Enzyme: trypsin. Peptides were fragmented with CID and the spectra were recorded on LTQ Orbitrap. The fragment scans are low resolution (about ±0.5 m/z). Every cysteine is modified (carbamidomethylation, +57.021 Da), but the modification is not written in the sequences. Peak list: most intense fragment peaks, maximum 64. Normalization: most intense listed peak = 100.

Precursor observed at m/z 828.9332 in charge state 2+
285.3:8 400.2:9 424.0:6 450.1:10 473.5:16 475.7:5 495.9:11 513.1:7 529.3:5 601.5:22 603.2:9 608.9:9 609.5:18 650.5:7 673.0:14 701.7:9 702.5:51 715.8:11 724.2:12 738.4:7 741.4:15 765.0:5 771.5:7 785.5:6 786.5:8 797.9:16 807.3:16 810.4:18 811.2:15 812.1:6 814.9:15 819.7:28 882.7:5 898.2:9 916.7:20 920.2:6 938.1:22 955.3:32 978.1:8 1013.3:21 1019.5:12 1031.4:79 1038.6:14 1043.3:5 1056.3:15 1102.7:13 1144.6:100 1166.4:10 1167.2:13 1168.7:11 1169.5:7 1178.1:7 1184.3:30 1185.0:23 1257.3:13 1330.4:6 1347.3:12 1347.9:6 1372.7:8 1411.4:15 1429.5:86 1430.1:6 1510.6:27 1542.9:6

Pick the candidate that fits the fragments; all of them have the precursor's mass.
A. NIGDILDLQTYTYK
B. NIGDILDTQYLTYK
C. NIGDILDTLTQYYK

The answer is C. b and y ions with a match: 15 for A, 15 for B and 21 for C.

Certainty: 99%
Annotated peaks: y3 (473.5), y4 (601.5), y5 (702.5), y7 (916.7), y8 (1031.4), y9 (1144.6), y11 (1372.7), y12 (1429.5), y12^2 (715.8), y13 (1542.9), b3 (285.3), b4 (400.2), b5 (513.1), b7 (741.4), b9 (955.3), b10 (1056.3), b11 (1184.3), b12 (1347.9), b13 (1510.6), b7-NH3 (724.2), b10-H2O (1038.6)